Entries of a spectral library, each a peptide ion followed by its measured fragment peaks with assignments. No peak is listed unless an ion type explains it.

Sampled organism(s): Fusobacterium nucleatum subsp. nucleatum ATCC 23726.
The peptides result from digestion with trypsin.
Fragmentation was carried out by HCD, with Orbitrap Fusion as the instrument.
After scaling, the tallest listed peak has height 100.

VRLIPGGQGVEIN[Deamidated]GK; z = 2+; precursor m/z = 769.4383
130.086 | 17 (y1-NH3)
147.113 | 24 (y1)
186.124 | 13 (y2-H2O)
204.134 | 95 (y2)
239.151 | 26 (b2-NH3)
256.177 | 9 (b2)
301.151 | 15 (y3-H2O)
319.162 | 94 (y3)
340.162 | 9 (internal-PGGQ)
352.235 | 13 (b3-NH3)
369.262 | 10 (b3)
414.236 | 9 (y4-H2O)
432.246 | 29 (y4)
439.765 | 15 (b9^2+)
454.351 | 23 (a4)
482.346 | 61 (b4)
543.279 | 8 (y5-H2O)
561.290 | 10 (y5)
693.442 | 9 (b7)
821.501 | 15 (b8)
878.522 | 35 (b9)
949.596 | 30 (a10)
977.591 | 18 (b10)
1056.534 | 18 (y11)
1078.639 | 40 (a11)
1106.633 | 100 (b11)
1191.722 | 21 (a12)
1219.715 | 15 (b12)
1334.744 | 41 (b13)
Confidence in the match: 99%

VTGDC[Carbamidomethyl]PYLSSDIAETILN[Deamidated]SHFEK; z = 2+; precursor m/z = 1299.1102
201.124 | 24 (b2)
225.099 | 14 (internal-SH)
233.129 | 33 (internal-PY-CO)
258.145 | 13 (b3)
261.124 | 34 (internal-PY)
274.104 | 21 (internal-TGD)
333.087 | 14 (internal-GDC[Carbamidomethyl])
340.126 | 13 (internal-N[Deamidated]SH)
373.173 | 20 (b4)
374.208 | 26 (internal-PYL)
421.155 | 24 (internal-C[Carbamidomethyl]PY)
423.224 | 23 (y3)
434.134 | 20 (internal-TGDC[Carbamidomethyl])
487.196 | 16 (internal-N[Deamidated]SHF)
533.203 | 15 (b5)
560.284 | 35 (y4)
647.316 | 97 (y5)
663.299 | 19 (internal-PYLSSD)
744.333 | 14 (y6-H2O)
762.343 | 100 (y6)
875.427 | 48 (y7)
988.512 | 18 (y8)
1089.555 | 19 (y9)
1289.638 | 23 (y11)
1402.717 | 14 (y12)
1691.812 | 27 (y15)
Confidence in the match: 99%

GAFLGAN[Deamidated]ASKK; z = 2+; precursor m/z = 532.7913
120.081 | 100 (F immonium)
129.066 | 9 (b2)
129.102 | 39 (y1-H2O)
130.086 | 7 (y1-NH3)
147.113 | 19 (y1)
274.104 | 13 (internal-N[Deamidated]AS)
275.208 | 10 (y2)
276.135 | 31 (b3)
362.241 | 7 (y3)
433.278 | 12 (y4)
548.306 | 7 (y5)
619.342 | 8 (y6)
676.363 | 68 (y7)
789.448 | 23 (y8)
Confidence in the match: 99%

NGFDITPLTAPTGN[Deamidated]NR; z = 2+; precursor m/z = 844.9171
172.072 | 13 (b2)
175.119 | 10 (y1)
197.129 | 5 (internal-IT-H2O)
215.139 | 16 (internal-IT)
272.136 | 8 (y2-NH3)
289.162 | 100 (y2)
302.114 | 10 (b3-NH3)
319.141 | 17 (b3)
320.125 | 10 (internal-GFD)
330.166 | 5 (internal-DIT)
416.157 | 6 (b4-H2O)
417.142 | 9 (b4-NH3)
434.168 | 23 (b4)
659.313 | 19 (y6)
730.351 | 9 (y7)
831.397 | 10 (y8)
944.480 | 7 (y9)
1041.535 | 78 (y10)
1142.582 | 20 (y11)
1255.667 | 6 (y12)
1370.697 | 7 (y13)
Confidence in the match: 99%